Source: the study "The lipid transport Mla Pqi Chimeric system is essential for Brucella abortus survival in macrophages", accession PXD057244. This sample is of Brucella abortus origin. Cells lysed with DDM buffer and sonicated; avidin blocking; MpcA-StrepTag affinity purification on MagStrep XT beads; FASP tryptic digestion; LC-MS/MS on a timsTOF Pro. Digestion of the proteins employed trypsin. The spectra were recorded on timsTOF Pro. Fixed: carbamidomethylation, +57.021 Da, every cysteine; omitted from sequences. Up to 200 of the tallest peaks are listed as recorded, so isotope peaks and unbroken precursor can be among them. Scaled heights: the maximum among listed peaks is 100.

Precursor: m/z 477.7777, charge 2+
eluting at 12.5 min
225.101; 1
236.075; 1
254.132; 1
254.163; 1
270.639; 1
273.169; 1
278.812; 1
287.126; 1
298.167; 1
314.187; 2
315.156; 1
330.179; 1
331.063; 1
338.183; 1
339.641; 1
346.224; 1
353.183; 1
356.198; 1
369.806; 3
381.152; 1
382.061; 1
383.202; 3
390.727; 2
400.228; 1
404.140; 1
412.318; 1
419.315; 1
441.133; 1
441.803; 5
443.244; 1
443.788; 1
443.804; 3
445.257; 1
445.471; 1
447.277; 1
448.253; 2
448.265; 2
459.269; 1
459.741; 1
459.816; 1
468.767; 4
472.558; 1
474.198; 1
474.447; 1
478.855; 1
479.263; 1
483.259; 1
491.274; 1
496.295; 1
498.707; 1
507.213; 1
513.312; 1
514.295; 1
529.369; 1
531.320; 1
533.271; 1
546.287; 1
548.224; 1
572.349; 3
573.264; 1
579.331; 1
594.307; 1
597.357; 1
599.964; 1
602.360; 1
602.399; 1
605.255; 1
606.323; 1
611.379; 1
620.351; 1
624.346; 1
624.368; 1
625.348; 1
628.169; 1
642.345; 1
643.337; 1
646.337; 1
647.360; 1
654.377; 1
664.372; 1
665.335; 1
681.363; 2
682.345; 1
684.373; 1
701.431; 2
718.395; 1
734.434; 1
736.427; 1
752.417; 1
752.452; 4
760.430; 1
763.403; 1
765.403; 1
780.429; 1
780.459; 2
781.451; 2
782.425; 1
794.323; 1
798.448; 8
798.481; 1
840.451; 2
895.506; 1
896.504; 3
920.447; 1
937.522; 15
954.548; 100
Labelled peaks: 459.269 y4, 572.349 y5 +L, 798.448 y7 +PE, 254.163 b2 +RP, 383.202 b3 +E, 496.295 b4 +L, 624.346 b5 +Q, 681.363 b6 +G, 780.429 b7 +V, 390.727 b7++, 314.187 y3-NH3, 684.373 y6-NH3, 606.323 b5-H2O, 763.403 b7-NH3, 468.767 precursor-H2O++, 954.548 precursor, 625.348 b5 13C
Plausible peptides:
- RPELQGVR - very likely
Chemical formula: C40H71N15O12
Calculated mass: 953.5407 Da
Intensity explained: 59%
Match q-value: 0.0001
Species: Brucella abortus
Precursor neutral mass: 953.541 Da
Residues whose order the peaks leave open: none